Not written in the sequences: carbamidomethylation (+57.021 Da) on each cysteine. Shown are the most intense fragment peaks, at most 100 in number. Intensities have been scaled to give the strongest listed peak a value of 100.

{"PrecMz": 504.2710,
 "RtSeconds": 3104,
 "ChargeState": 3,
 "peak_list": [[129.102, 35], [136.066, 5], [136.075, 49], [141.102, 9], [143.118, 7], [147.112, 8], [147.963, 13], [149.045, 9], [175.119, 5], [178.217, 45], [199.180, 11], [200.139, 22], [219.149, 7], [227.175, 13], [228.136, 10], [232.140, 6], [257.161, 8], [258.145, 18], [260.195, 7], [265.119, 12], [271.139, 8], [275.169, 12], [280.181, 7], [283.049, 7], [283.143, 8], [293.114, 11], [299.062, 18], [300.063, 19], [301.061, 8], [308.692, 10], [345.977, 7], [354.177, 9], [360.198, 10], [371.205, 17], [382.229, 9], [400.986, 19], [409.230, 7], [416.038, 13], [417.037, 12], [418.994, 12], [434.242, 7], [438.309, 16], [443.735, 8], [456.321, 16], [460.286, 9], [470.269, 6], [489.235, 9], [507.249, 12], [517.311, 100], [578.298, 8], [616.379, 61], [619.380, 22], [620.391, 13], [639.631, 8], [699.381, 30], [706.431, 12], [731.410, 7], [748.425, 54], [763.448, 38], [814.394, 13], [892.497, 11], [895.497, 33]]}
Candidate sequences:
* NIAVGK[GG]DPLEGQR (prob. 0.90)
Precursor mass error: +0.8 ppm; Bonds covered: 6 of 12; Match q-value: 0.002; Species: Homo sapiens; Stretches of unproven order: N1-I2, A3-K6, P8-L9, G11-Q12
Ions assigned: 699.381 [y6], 200.139 [a2], 814.394 [y7], 360.198 [y3], 228.136 [b2], 489.235 [y4], 175.119 [y1]

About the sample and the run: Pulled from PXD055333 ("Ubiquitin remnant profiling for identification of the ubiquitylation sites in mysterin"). Sample from Homo sapiens. Experimental condition: strain: HEK293T; material: cells; genotype: mysterin RING finger and RZ finger mutant (H4014N/H4509A) overexpression; extract: K-ε-GG ubiquitin remnant peptide enrichment. Protein cleavage by trypsin. Instrument: Orbitrap Fusion Lumos; fragmentation: HCD.